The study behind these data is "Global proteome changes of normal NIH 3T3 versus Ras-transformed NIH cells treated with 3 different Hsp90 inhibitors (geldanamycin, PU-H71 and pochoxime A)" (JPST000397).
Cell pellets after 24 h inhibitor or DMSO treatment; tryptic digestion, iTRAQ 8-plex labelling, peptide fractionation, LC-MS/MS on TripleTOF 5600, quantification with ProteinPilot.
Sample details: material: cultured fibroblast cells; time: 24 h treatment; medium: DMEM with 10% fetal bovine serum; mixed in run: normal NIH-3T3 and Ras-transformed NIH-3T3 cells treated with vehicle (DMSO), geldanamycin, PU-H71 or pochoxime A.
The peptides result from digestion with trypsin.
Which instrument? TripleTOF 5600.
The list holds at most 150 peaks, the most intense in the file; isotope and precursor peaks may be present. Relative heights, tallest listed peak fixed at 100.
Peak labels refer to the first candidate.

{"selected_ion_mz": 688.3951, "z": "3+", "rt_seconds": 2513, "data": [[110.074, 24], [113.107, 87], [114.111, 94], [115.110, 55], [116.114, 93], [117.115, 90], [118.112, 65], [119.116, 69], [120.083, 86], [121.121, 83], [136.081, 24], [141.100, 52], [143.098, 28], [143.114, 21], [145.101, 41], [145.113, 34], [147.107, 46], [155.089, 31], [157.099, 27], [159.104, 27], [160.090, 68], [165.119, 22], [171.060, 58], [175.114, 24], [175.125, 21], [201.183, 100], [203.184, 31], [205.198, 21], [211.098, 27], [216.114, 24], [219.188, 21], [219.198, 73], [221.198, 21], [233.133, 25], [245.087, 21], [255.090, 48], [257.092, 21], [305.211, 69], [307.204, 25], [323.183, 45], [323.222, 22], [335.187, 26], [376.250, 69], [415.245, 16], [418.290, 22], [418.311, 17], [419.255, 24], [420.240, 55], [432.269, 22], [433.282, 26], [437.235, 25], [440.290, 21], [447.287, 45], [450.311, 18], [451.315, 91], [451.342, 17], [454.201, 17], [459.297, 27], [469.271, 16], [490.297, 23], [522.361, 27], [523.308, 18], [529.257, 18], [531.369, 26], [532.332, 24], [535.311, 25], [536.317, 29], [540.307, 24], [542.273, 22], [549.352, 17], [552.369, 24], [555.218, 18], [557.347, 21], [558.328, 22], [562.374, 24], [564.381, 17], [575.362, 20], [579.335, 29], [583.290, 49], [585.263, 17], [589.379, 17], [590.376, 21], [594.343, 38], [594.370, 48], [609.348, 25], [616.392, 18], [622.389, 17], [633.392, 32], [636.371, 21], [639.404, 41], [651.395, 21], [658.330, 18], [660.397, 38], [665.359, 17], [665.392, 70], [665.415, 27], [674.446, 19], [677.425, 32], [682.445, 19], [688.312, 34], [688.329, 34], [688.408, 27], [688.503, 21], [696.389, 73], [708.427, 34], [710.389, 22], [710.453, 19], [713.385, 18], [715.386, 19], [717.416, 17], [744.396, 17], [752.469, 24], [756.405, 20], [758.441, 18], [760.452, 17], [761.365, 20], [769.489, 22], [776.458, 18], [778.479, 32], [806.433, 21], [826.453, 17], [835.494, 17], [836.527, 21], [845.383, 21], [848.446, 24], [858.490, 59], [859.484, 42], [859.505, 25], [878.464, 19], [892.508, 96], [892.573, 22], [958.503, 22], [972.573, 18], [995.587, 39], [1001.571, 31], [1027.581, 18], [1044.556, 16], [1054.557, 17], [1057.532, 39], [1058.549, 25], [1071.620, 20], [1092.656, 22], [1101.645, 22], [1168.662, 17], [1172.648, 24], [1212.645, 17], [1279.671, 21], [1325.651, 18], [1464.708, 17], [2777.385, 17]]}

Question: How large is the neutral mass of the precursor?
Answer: Subtract 1.00728 from the m/z and multiply the result by 3: 2062.163 Da.

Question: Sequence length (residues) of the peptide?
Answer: Residues: 16.

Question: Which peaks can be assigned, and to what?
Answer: 451.315 y1 | 552.369 y2 | 639.404 y3 | 1001.571 y7 | 376.250 b1 | 447.287 b2 | 665.392 b4 | 778.479 b5 | 835.494 b6 | 892.508 b7 | 760.452 b5-H2O | 305.211 intact tag | 113.107 tag reporter | 114.111 tag reporter | 115.110 tag reporter | 116.114 tag reporter | 117.115 tag reporter | 118.112 tag reporter | 119.116 tag reporter | 121.121 tag reporter

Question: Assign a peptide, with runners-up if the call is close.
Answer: (itraq8)-AAFALGGLGSGFASTK(itraq8), probability 0.99

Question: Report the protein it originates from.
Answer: Multifunctional protein CAD (Cad, B2RQC6), residues 556 to 571.

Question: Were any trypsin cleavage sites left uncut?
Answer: None.

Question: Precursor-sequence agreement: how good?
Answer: Calc. m/z 688.3964, error -1.8 ppm.